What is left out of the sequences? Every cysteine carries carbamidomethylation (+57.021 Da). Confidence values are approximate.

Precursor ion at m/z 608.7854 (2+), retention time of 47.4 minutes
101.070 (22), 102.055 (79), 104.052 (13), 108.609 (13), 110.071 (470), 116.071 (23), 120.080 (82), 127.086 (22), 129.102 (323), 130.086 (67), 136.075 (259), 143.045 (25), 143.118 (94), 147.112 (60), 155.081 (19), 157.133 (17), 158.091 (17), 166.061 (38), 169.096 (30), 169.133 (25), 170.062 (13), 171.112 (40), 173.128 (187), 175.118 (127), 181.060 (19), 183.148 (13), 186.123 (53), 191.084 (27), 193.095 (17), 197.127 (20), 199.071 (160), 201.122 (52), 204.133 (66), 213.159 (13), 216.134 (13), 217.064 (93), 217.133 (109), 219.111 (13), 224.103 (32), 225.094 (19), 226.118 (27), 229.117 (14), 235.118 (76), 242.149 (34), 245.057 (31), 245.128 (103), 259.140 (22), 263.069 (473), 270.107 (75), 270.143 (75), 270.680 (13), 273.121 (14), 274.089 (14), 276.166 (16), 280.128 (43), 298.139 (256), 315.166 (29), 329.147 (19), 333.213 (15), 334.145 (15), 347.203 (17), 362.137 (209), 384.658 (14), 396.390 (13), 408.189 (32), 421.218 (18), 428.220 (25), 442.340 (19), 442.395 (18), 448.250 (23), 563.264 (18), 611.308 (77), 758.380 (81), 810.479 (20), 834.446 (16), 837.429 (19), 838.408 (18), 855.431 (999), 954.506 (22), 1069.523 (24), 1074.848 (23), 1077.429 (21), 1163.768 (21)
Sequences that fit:
- M(+15.99)DVPFYTATR, 99%
Theoretical neutral mass: 1215.5594 Da
Mass error: -2.6 ppm
Matched intensity: 56%
Bond coverage: 9 of 9
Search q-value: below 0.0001
Neutral mass: 1215.556 Da
Order not shown by the fragments: none
Assigned peaks: immonium M 104.052, immonium F 120.080, immonium Y 136.075, y1-17 158.091, int. VP-28 169.133, y1 175.118, int. VP 197.127, b2-64 199.071, int. PF-28 217.133, b2-18 245.057, int. PF 245.128, y2-17 259.140, b2 263.069, y2 276.166, b3-64 298.139, a3 334.145, y3 347.203, b3 362.137, int. PFY 408.189, y7(2+) 428.220, y4 448.250, y5 611.308, y6 758.380, y7-18 837.429, y7-17 838.408, y7 855.431, y8 954.506, y9 1069.523

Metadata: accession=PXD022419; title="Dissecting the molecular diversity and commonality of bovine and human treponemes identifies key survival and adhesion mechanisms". Digestion: trypsin. Mass spectrometer used: Q Exactive.